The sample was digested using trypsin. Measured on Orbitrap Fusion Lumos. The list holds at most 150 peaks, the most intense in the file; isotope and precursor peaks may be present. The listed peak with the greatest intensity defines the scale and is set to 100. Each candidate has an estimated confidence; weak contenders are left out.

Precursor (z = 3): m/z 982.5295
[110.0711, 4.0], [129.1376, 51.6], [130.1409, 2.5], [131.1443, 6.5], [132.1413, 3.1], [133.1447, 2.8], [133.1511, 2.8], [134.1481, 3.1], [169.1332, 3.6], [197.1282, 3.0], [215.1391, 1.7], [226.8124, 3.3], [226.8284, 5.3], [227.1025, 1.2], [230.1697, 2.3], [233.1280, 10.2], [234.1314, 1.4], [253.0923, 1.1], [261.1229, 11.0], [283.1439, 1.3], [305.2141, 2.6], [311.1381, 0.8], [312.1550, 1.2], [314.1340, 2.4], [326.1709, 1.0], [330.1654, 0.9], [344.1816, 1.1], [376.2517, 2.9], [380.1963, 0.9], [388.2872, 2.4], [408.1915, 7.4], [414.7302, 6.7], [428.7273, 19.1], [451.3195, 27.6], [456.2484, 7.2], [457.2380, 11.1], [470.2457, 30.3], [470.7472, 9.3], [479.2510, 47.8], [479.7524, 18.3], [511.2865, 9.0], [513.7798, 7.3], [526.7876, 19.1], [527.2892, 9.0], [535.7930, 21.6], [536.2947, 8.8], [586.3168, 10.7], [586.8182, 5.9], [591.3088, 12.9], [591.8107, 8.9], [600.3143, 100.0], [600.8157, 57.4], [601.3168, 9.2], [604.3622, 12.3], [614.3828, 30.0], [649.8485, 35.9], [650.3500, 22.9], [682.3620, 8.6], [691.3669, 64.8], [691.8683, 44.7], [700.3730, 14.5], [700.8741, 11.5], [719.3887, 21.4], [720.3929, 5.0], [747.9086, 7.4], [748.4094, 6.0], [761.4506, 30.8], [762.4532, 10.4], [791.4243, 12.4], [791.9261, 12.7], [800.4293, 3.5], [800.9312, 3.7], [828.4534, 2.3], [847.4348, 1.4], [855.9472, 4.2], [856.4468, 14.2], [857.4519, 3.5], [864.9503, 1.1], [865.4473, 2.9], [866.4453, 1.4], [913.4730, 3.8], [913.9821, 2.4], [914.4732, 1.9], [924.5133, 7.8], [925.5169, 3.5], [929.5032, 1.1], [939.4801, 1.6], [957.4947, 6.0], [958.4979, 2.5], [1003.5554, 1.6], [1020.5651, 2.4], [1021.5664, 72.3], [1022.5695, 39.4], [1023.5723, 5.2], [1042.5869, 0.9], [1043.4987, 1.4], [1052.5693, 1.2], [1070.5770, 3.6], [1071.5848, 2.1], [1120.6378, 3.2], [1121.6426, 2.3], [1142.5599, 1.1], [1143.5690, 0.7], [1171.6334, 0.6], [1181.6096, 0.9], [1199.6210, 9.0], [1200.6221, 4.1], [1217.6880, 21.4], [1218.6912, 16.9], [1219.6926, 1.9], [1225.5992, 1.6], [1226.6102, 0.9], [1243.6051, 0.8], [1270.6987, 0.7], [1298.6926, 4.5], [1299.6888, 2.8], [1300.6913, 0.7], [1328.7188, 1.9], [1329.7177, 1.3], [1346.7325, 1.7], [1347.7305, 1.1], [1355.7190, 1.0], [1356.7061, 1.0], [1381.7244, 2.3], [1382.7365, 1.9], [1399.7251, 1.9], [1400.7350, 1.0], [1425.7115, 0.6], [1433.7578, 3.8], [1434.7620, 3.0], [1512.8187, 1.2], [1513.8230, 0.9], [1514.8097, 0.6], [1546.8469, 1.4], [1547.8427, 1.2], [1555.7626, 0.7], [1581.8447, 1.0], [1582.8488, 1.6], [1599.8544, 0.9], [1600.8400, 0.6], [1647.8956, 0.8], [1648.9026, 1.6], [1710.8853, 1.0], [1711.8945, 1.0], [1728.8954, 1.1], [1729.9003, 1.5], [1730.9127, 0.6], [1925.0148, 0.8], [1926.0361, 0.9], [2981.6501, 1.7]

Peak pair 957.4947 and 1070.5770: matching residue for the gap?
Gap 113.0823: leucine or isoleucine (L/I), residue mass 113.0841.

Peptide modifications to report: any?
Yes. Modification entry: a TMTpro tag on the N-terminus and a TMTpro tag on K20.

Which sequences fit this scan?
#1 (tmtpro)-AIDDHTLEVTLSEPVPYFYK(tmtpro)	confident, 99%

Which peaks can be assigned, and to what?
110.0711 is H immonium; 129.1376 is reporter; 130.1409 is reporter; 131.1443 is reporter; 132.1413 is reporter; 133.1447 is reporter; 133.1511 is reporter; 134.1481 is reporter; 169.1332 is internal PV-CO; 197.1282 is internal PV; 215.1391 is internal TL; 227.1025 is internal EP; 233.1280 is internal PY-CO; 234.1314 is internal PY-CO 13C; 253.0923 is internal DH; 261.1229 is internal PY; 283.1439 is internal YF-CO; 305.2141 is tag ion; 311.1381 is internal YF; 312.1550 is internal EVT-H2O; 314.1340 is internal SEP; 326.1709 is internal EPV; 330.1654 is internal EVT; 344.1816 is internal TLE; 376.2517 is b1; 408.1915 is internal PYF; 428.7273 is b5 2+; 451.3195 is y1; 470.2457 is b6-H2O 2+; 470.7472 is b6-H2O 2+ 13C; 479.2510 is b6 2+; 479.7524 is b6 2+ 13C; 511.2865 is y5 2+; 526.7876 is b7-H2O 2+; 527.2892 is b7-H2O 2+ 13C; 535.7930 is b7 2+; 536.2947 is b7 2+ 13C; 591.3088 is b8-H2O 2+; 591.8107 is b8-H2O 2+ 13C; 600.3143 is b8 2+; 600.8157 is b8 2+ 13C; 601.3168 is b8 2+ 13C2; 604.3622 is b3; 614.3828 is y2; 649.8485 is b9 2+; 650.3500 is b9 2+ 13C; 691.3669 is b10-H2O 2+; 691.8683 is b10-H2O 2+ 13C; 700.3730 is b10 2+; 700.8741 is b10 2+ 13C; 719.3887 is b4; 720.3929 is b4 13C; 747.9086 is b11-H2O 2+; 748.4094 is b11-H2O 2+ 13C; 761.4506 is y3; 762.4532 is y3 13C; 791.4243 is b12-H2O 2+; 791.9261 is b12-H2O 2+ 13C; 800.4293 is b12 2+; 800.9312 is b12 2+ 13C; 828.4534 is a5; 855.9472 is b13-H2O 2+; 856.4468 is b5; 857.4519 is y19 3+; 864.9503 is b13 2+; 913.4730 is b14 2+; 913.9821 is b14 2+ 13C; 924.5133 is y4; 925.5169 is y4 13C; 929.5032 is y13-H2O 2+; 939.4801 is b6-H2O; 957.4947 is b6; 958.4979 is b6 13C; 1021.5664 is y5; 1022.5695 is y5 13C; 1023.5723 is y5 13C2; 1042.5869 is a7; 1052.5693 is b7-H2O; 1070.5770 is b7; 1071.5848 is b7 13C; 1120.6378 is y6; 1121.6426 is y6 13C; 1171.6334 is a8; 1181.6096 is b8-H2O; 1199.6210 is b8; 1200.6221 is b8 13C; 1217.6880 is y7; 1218.6912 is y7 13C; 1219.6926 is y7 13C2; 1270.6987 is a9; 1298.6926 is b9; 1299.6888 is b9 13C; 1300.6913 is b9 13C2; 1328.7188 is y8-H2O; 1329.7177 is y8-H2O 13C; 1346.7325 is y8; 1347.7305 is y8 13C; 1381.7244 is b10-H2O; 1382.7365 is b10-H2O 13C; 1399.7251 is b10; 1400.7350 is b10 13C; 1433.7578 is y9; 1434.7620 is y9 13C; 1512.8187 is b11; 1513.8230 is b11 13C; 1546.8469 is y10; 1547.8427 is y10 13C; 1581.8447 is b12-H2O; 1582.8488 is b12-H2O 13C; 1599.8544 is b12; 1647.8956 is y11; 1648.9026 is y11 13C; 1710.8853 is b13-H2O; 1711.8945 is b13-H2O 13C; 1728.8954 is b13; 1729.9003 is b13 13C; 1730.9127 is b13 13C2; 1925.0148 is b15